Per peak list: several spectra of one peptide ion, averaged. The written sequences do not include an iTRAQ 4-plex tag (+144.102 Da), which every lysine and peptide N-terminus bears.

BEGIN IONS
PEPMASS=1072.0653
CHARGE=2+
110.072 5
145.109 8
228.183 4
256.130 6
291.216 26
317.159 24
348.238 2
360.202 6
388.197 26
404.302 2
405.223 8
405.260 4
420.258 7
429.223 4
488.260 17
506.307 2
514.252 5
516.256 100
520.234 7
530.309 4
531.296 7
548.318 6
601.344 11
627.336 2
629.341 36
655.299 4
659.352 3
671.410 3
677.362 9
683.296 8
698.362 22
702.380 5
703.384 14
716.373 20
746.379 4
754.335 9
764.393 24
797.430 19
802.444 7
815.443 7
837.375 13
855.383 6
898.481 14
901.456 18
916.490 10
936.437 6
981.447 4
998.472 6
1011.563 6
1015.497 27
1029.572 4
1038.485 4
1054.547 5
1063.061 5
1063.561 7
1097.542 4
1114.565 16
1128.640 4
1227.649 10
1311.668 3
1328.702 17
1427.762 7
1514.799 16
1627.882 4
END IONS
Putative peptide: GDAQISVTLVNHSEQEK (firm, 99%)
Modified residues: only the fixed ones | Calculated mass: 2142.1160 Da | Order not shown by the fragments: G1-D2
Fragment matches: 110.072 Imm-H, 145.109 tag ion, 291.216 y1, 317.159 b2, 360.202 a3, 388.197 b3, 420.258 y2, 488.260 a4, 516.256 b4, 530.309 y3-H2O, 531.296 y3-NH3, 548.318 y3, 601.344 a5, 629.341 b5, 659.352 y4-H2O, 677.362 y4, 698.362 b6-H2O, 716.373 b6, 746.379 y5-H2O, 764.393 y5, 797.430 b7-H2O, 815.443 b7, 898.481 b8-H2O, 901.456 y6, 916.490 b8, 998.472 y7-NH3, 1011.563 b9-H2O, 1015.497 y7, 1029.572 b9, 1063.061 prec-H2O^2+, 1063.561 prec-NH3^2+, 1097.542 y8-NH3, 1114.565 y8, 1128.640 b10, 1227.649 y9, 1311.668 y10-NH3, 1328.702 y10, 1427.762 y11, 1514.799 y12, 1627.882 y13

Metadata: The sample derives from Plasmodium falciparum. Fragmentation = HCD.